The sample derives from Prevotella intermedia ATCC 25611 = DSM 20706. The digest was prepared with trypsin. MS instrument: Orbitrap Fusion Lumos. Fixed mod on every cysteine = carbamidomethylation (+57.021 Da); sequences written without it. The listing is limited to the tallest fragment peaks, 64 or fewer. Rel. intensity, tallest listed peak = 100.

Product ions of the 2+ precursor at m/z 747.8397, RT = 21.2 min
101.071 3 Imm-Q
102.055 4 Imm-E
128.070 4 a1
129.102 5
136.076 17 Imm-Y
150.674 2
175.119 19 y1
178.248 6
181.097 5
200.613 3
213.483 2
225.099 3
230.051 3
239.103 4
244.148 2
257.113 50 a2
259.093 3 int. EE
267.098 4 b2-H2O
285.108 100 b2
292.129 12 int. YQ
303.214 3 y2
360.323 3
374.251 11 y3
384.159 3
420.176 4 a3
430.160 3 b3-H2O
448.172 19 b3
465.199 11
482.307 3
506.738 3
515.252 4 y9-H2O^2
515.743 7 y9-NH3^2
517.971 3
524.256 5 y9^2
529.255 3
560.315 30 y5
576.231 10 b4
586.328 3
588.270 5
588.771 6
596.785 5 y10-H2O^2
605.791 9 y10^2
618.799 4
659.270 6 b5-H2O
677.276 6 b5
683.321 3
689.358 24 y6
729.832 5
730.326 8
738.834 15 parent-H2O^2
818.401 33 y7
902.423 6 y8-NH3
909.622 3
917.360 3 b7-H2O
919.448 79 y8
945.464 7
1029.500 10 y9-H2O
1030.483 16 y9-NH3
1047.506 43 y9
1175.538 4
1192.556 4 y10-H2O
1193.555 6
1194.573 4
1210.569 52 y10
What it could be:
* (+26.02)-EEYQTEEGEAKR: 80%
Measured neutral mass: 1493.665 Da